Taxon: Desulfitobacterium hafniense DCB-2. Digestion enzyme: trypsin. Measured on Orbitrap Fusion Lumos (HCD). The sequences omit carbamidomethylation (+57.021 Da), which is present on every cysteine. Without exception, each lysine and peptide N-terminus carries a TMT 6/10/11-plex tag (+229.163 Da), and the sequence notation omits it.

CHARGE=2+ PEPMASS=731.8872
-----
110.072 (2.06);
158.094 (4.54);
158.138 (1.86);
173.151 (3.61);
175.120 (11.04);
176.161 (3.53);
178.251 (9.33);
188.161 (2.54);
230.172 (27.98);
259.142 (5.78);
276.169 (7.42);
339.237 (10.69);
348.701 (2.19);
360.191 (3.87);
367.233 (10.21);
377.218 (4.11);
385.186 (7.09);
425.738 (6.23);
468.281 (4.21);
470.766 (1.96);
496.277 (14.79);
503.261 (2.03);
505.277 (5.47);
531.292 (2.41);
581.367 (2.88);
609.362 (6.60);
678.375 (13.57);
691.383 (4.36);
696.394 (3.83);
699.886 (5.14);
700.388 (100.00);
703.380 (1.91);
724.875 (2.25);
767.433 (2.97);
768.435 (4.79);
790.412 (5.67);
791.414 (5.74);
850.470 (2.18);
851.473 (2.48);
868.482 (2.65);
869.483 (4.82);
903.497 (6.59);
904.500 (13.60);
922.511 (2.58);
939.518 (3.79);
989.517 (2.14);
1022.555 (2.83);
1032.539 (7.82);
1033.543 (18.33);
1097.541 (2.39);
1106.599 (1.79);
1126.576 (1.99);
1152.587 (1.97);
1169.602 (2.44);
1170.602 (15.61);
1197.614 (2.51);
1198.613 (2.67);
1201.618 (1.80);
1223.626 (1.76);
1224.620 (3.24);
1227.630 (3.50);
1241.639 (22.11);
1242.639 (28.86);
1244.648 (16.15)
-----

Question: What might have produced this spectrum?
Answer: HEISATAM[+15.9949]TTR (firm)

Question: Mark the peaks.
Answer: [(175.120, "y1"), (276.169, "y2"), (377.218, "y3"), (367.233, "b1"), (496.277, "b2"), (609.362, "b3"), (696.394, "b4"), (767.433, "b5"), (868.482, "b6"), (939.518, "b7"), (158.094, "y1-NH3"), (259.142, "y2-NH3"), (360.191, "y3-NH3"), (531.292, "y5-CH4SO"), (703.380, "y7-CH4SO"), (790.412, "y8-CH4SO"), (903.497, "y9-CH4SO"), (1032.539, "y10-CH4SO"), (850.470, "b6-H2O"), (425.738, "b6-H2O++"), (1022.555, "b8-CH4SO"), (1169.602, "b9-H2O"), (339.237, "a1"), (468.281, "a2"), (581.367, "a3"), (699.886, "parent-CH4SO++"), (110.072, "Imm-H"), (230.172, "tag ion"), (791.414, "y8-CH4SO isotope")]

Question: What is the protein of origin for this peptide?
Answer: RNA polymerase, sigma-24 subunit, ECF subfamily (Dhaf_3811, B8FRR7), residues 156 to 166.

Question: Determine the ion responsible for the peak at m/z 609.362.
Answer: What appears at m/z 609.362 is b3, namely the first 3 residues (HEI), charge 1+.

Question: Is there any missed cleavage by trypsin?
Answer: None were missed.

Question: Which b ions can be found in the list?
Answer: b1, b2, b3, b4, b5, b6 and b7.